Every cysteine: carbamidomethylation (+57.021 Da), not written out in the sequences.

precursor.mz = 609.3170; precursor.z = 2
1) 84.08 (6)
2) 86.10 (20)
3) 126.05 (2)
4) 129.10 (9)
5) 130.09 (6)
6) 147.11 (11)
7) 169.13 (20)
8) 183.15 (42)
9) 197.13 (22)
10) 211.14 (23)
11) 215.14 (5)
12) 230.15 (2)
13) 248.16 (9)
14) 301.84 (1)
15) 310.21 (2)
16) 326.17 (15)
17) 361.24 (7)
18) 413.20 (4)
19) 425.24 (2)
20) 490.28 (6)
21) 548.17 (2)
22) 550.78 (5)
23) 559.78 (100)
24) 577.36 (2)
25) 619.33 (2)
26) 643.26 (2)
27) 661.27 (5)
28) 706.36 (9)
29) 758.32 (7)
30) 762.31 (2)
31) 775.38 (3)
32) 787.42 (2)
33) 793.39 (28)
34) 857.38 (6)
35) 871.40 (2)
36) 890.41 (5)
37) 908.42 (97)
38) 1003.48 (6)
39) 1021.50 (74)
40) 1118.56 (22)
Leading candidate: VPLDSSEELTK (99%)
Mods: none
Formula: C52H88N12O21
Error: +0.6 ppm
Explained intensity: 95%
Bond coverage: 10 of 10
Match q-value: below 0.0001
From protein: Uncharacterized protein (SMACR_01947, A0A8S8ZM61)
Residues: 252-262
Organism: Sordaria macrospora
Observed mass: 1216.619 Da
Fragment matches:
559.78	y10^2+
908.42	y8
1021.50	y9
183.15	internal PL-CO
793.39	y7
211.14	internal PL
197.13	b2
1118.56	y10
86.10	Imm-L/I
169.13	a2
326.17	internal PLD
147.11	y1
129.10	y1-H2O
248.16	y2
706.36	y6
361.24	y3
130.09	y1-NH3
490.28	y4
857.38	b8
84.08	Imm-K-NH3
550.78	y10-H2O^2+
890.41	y8-H2O
215.14	internal LT
413.20	internal PLDS
775.38	y7-H2O
425.24	b4
619.33	y5
230.15	y2-H2O
310.21	b3

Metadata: Material from Sordaria macrospora was analysed. Recorded for this sample: strain: R19027 (wild type); genotype: wild type; genome: PRJNA391581; material: mycelium; time: 7 days; medium: BMM liquid medium; method: trypsin digestion, pH 8. Protease for the digest: trypsin.